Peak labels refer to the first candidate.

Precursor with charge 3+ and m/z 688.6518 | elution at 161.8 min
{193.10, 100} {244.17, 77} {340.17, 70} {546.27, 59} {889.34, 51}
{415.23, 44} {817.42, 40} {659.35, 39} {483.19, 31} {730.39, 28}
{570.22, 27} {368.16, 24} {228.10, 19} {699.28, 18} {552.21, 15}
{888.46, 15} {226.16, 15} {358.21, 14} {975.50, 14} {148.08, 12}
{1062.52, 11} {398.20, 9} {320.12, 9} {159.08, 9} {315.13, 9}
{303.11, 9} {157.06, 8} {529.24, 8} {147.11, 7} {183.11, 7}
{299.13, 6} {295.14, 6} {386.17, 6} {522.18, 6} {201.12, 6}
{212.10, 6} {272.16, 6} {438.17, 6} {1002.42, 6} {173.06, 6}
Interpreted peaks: y1 +K (147.11), y2 +P (244.17), y3 +N (358.21), y4 +G (415.23), y5 +M (546.27), y6 +I (659.35), y7 +A (730.39), y8 +S (817.42), y9 +A (888.46), y10 +S (975.50), y11 +S (1062.52), b2 +(+57.02)-YF (368.16), b3 +D (483.19), b4 +S (570.22), b7 +FGD (889.34), b8 +L (1002.42), y2-H2O (226.16), y4-NH3 (398.20), y5-NH3 (529.24), b4-H2O (552.21), b5-H2O (699.28), a1 (193.10), a2 (340.17), internal-SA (159.08), internal-GD (173.06), internal-LS-H2O (183.11), internal-LS (201.12), internal-NP (212.10), internal-SAI (272.16), internal-MGN (303.11), internal-FGD (320.12)
Likeliest peptide: (+57.02)-YFDSFGDLSSASAIMGNPK, leaning, 75%

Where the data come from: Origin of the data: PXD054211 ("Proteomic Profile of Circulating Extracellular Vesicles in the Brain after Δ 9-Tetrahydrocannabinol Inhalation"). The sample was prepared from Rattus norvegicus. Sample details: strain: Wistar; material: cerebrospinal fluid extracellular vesicles; extract: size-exclusion EV isolation, RIPA lysis, tryptic digest. Digestion enzyme: trypsin. The instrument was Q Exactive HF-X.